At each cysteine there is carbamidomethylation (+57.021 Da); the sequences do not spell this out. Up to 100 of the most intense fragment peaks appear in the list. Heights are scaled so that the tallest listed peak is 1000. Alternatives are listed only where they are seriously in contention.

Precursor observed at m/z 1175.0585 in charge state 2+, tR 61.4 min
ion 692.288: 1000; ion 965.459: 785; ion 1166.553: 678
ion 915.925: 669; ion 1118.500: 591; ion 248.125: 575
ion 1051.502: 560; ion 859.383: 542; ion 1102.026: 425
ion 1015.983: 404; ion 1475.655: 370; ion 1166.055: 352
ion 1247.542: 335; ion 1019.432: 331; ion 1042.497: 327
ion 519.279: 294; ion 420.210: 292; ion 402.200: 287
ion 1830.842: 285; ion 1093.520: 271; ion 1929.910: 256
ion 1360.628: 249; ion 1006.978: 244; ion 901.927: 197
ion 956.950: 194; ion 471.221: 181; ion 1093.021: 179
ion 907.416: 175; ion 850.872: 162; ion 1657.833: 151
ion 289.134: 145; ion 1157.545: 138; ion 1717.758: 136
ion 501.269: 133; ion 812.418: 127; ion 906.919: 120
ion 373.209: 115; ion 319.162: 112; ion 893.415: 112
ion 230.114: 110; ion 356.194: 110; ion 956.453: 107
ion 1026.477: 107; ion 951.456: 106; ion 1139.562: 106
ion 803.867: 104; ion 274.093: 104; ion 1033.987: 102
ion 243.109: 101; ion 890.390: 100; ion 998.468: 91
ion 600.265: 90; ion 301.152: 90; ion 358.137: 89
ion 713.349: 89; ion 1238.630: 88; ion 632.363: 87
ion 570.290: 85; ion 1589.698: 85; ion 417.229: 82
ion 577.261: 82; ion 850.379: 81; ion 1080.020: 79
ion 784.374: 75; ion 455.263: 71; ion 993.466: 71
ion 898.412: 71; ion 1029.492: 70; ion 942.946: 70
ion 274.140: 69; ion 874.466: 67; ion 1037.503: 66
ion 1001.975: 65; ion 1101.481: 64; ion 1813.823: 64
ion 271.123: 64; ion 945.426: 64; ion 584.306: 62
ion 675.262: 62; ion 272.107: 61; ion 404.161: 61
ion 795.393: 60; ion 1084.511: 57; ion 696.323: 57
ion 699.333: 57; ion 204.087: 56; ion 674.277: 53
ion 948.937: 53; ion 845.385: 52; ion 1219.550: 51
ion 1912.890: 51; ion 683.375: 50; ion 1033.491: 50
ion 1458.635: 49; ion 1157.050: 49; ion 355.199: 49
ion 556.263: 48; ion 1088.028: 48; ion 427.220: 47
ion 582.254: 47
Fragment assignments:
mz,ion
248.125,y2
319.162,y3
420.210,y4
519.279,y5
632.363,y6
874.466,y8
1657.833,y15
289.134,b2
417.229,b3
577.261,b4
692.288,b5
890.390,b7
1019.432,b8
1118.500,b9
1247.542,b10
1360.628,b11
1475.655,b12
1589.698,b13
1717.758,b14
859.383,b14^2
1830.842,b15
915.925,b15^2
1929.910,b16
965.459,b16^2
1015.983,b17^2
1051.502,b18^2
1102.026,b19^2
230.114,y2-18
301.152,y3-18
402.200,y4-18
501.269,y5-18
271.123,b2-18
272.107,b2-17
674.277,b5-18
675.262,b5-17
1101.481,b9-17
1458.635,b12-17
850.379,b14-18^2
850.872,b14-17^2
1813.823,b15-17
906.919,b15-18^2
907.416,b15-17^2
1912.890,b16-17
956.453,b16-18^2
956.950,b16-17^2
1006.978,b17-18^2
1042.497,b18-18^2
1093.021,b19-18^2
1093.520,b19-17^2
1219.550,a10
1166.055,parent-18^2
1166.553,parent-17^2
243.109,int NQ
274.140,int TAT
356.194,int NQI
358.137,int DNQ
373.209,int VTAT
404.161,int KCD
427.220,int PTEV
455.263,int NQIV
471.221,int LDNQ
556.263,int PTEVE
Matches:
  CKKCDPTEVELDNQIVTATQ (confident, 99%)
PTMs: only the fixed ones
Precursor error: +1.5 ppm
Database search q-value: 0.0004
Source protein: Immunoglobulin J chain (JCHAIN, P01591)
Protein positions: 91-110
Precursor neutral mass: 2348.102 Da
Peptide ends: one end was not made by the enzyme
Stretches of unproven order: C1-K2, P6-T7

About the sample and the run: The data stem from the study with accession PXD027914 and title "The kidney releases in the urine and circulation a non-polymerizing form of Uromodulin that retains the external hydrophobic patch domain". Source organism: Homo sapiens. Recorded for this sample: method: Orbitrap Fusion Lumos, chymotrypsin digest, EThcD. The protein sample was treated with chymotrypsin for digestion. Fragmentation by HCD.